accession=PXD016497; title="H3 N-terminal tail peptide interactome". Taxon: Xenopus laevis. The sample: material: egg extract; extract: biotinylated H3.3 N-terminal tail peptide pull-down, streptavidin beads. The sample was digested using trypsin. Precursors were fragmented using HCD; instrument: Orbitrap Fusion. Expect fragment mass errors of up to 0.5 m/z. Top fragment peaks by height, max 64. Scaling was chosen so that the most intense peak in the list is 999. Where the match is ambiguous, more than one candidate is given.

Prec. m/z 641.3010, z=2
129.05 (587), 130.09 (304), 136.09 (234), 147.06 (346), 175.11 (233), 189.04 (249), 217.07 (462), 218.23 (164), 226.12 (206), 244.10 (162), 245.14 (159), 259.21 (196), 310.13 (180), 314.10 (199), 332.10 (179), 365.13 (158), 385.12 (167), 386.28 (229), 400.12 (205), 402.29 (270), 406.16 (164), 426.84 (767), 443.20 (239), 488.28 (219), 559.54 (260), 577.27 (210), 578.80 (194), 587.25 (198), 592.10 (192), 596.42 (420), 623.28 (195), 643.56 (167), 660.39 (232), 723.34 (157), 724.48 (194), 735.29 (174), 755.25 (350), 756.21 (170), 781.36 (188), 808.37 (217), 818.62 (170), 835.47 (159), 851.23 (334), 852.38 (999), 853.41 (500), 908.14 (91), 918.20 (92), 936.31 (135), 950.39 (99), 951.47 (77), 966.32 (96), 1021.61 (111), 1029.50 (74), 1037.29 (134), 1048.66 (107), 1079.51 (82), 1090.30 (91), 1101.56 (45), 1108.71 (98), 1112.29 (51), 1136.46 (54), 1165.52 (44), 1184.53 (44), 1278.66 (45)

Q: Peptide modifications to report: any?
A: No, there is none to report.

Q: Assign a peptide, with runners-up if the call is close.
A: EDSVQNIGEYK
ID confidence: 90%

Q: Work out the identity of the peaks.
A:
m/z 129.05: y1-18
m/z 136.09: imm Y
m/z 147.06: y1
m/z 217.07: a2
m/z 310.13: y2
m/z 314.10: b3-18
m/z 332.10: b3
m/z 723.34: y6
m/z 851.23: y7
m/z 950.39: y8
m/z 951.47: y8 isotope
m/z 1037.29: y9

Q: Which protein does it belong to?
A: Uncharacterized protein LOC108707872 (LOC108707872, A0A8J0UC80), residues 1464 to 1474; the same sequence is also encoded elsewhere (other genes: 1).

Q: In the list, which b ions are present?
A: b3.

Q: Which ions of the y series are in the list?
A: y1, y2, y6, y7, y8 and y9.